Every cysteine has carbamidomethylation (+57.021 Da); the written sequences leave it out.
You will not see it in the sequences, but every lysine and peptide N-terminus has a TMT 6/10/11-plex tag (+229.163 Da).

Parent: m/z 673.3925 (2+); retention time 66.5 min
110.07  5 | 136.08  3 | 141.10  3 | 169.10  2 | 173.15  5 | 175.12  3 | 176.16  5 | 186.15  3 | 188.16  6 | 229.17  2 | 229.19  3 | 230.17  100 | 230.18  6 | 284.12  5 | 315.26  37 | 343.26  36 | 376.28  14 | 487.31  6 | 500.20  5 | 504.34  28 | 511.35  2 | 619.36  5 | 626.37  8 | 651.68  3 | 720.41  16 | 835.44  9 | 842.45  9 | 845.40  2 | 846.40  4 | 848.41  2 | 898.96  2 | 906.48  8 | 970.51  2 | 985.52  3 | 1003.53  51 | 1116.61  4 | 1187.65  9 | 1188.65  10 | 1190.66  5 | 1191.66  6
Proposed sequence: LPADTDQK
Match probability: 0.99
Calculated mass: 1344.7655 Da | Share of listed intensity explained: 80% | From protein: Putative restriction endonuclease domain-containing protein (Dhaf_1002, B8FYH5) | Position in protein: 77-84 | Organism: Desulfitobacterium hafniense | Neutral mass: 1344.770 Da
Matched peaks:
110.07  5 "unassigned" | 136.08  3 "unassigned" | 141.10  3 "internal PA-CO" | 169.10  2 "internal PA" | 173.15  5 "unassigned" | 175.12  3 "unassigned" | 176.16  5 "unassigned" | 186.15  3 "unassigned" | 188.16  6 "unassigned" | 229.17  2 "unassigned" | 229.19  3 "unassigned" | 230.17  100 "cleaved tag" | 230.18  6 "unassigned" | 284.12  5 "internal PAD" | 315.26  37 "a1" | 343.26  36 "b1" | 376.28  14 "y1" | 487.31  6 "y2-NH3" | 500.20  5 "internal PADTD" | 504.34  28 "y2" | 511.35  2 "b3" | 619.36  5 "y3" | 626.37  8 "b4" | 651.68  3 "unassigned" | 720.41  16 "y4" | 835.44  9 "y5" | 842.45  9 "b6" | 845.40  2 "unassigned" | 846.40  4 "unassigned" | 848.41  2 "unassigned" | 898.96  2 "unassigned" | 906.48  8 "y6" | 970.51  2 "b7" | 985.52  3 "y7-H2O" | 1003.53  51 "y7" | 1116.61  4 "unassigned" | 1187.65  9 "unassigned" | 1188.65  10 "unassigned" | 1190.66  5 "unassigned" | 1191.66  6 "unassigned"

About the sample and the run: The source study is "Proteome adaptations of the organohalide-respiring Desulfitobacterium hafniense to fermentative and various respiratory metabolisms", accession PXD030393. Sample species: Desulfitobacterium hafniense DCB-2. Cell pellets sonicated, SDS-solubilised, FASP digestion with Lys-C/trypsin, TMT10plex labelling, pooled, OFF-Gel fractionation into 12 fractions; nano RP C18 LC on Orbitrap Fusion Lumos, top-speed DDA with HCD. Conditions of this sample: strain: DCB-2; material: cells; extract: OFF-Gel peptide fraction; fraction: 01. The proteins underwent trypsin digestion. Recorded with HCD fragmentation (instrument: Orbitrap Fusion Lumos).